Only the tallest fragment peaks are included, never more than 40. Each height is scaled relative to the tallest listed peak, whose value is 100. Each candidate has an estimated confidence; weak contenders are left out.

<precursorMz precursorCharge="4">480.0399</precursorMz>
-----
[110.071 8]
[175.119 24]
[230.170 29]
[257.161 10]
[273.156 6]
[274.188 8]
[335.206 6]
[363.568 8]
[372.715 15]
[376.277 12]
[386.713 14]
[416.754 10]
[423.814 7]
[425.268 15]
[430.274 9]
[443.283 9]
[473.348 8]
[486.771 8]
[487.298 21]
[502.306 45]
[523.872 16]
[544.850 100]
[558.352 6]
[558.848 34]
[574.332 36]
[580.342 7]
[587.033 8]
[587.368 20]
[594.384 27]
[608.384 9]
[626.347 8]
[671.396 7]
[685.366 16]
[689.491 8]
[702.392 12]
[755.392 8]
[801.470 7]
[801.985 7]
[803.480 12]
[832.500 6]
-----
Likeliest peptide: (+229.16)-VGGHLRPGIVQSGGVVR
Chance of being right: 0.99
Mods: a TMT 6/10/11-plex tag on the N-terminus | Formula: C81[13C]4H146N27[15N]O22 | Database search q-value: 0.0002 | Protein: Basement membrane-specific heparan sulfate proteoglycan core protein (HSPG2, P98160) | Organism: Homo sapiens | Precursor neutral mass: 1916.130 Da
Peak annotations:
b8 2+ 502.306
y6 574.332
b9 2+ 558.848
whole tag 230.170
y1 175.119
y5 487.298
y7-NH3 685.366
b6 2+ 425.268
y7 702.392
y2-NH3 257.161
b6-NH3 2+ 416.754
b10 2+ 608.384
b3 443.283
y4 430.274
y2 274.188
imm. H 110.071
b4 580.342
b6-NH3 832.500
b8 3+ 335.206

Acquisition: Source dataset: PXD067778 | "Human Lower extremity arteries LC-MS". This one is from Homo sapiens. Experimental condition: material: lower extremity artery. enzyme=trypsin. These are HCD spectra acquired on TripleTOF 5600.